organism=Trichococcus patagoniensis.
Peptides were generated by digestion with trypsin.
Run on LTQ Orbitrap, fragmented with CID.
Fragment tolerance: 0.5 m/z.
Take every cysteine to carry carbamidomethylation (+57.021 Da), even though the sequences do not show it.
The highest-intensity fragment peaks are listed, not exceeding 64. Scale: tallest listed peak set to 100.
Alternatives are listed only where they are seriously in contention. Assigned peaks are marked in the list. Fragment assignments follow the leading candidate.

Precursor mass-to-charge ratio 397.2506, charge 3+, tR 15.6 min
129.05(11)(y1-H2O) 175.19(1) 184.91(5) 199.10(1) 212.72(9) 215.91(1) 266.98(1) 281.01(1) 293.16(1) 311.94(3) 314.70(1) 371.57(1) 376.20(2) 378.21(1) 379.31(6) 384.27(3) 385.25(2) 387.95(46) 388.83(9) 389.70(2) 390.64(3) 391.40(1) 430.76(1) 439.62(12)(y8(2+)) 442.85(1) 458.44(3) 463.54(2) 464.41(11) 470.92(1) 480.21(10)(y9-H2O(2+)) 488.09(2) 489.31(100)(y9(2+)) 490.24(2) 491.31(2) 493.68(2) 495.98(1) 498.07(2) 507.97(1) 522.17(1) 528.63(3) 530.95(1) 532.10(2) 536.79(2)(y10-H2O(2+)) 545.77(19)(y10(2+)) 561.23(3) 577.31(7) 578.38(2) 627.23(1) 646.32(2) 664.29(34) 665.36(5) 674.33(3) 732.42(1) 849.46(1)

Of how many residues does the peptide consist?
The peptide is 11 residues long.

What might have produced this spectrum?
#1 VLVFAKGEKAK: good

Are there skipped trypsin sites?
Uncut after K6 and K9; total 2.

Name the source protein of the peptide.
Large ribosomal subunit protein uL1 (rplA, A0A2T5IJB3), residues 75 to 85.

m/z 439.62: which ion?
The identity of the m/z 439.62 peak is y8(2+): the last 8 residues (FAKGEKAK), charge 2+.

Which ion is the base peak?
The signal at m/z 489.31 corresponds to y9(2+), namely the last 9 residues (VFAKGEKAK), charge 2+.